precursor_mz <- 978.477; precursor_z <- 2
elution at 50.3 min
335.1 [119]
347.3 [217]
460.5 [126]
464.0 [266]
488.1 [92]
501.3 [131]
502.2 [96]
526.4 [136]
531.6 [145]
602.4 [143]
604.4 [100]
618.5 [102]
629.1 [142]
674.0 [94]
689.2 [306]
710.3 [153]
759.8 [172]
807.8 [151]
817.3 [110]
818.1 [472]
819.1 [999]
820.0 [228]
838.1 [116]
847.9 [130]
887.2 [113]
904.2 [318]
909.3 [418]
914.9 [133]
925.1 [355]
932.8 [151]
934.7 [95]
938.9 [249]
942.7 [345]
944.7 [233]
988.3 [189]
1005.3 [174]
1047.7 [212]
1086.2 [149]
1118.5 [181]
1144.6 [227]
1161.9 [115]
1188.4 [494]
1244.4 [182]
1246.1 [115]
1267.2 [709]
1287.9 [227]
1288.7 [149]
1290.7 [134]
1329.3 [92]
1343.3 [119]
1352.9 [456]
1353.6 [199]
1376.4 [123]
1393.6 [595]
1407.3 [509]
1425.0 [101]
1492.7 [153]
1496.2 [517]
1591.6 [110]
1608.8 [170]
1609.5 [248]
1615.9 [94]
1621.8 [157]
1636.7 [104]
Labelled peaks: 602.4 is y6, 689.2 is y7 +S, 1118.5 is y11, 1393.6 is y13 +M[Oxidation]Q, 1492.7 is y14 +V, 1621.8 is y15 +E, 335.1 is b2 +[Carbamidomethyl]-YN, 464.0 is b3 +E, 710.3 is b5 +VM[Oxidation], 838.1 is b6 +Q, 909.3 is b7 +A, 1267.2 is b10 +LNM, 1609.5 is b14, 1005.3 is b8-17, 1407.3 is b12-18, 1591.6 is b14-18
Rank 1: [Carbamidomethyl]-YNEVM[Oxidation]QALNMSAALTAR
Confidence in the match: more likely than not
Precursor neutral mass: 1954.939 Da

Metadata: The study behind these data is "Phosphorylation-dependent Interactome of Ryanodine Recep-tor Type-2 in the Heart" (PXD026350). Organism of origin: Mus musculus. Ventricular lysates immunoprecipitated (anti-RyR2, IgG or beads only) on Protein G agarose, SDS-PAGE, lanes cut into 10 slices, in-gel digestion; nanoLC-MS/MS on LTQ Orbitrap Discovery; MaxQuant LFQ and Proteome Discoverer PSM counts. Recorded for this sample: material: heart ventricle lysate. The proteins underwent trypsin digestion. Instrument: LTQ Orbitrap Discovery, CID. Low-resolution MS/MS; allow 0.5 m/z on fragment masses.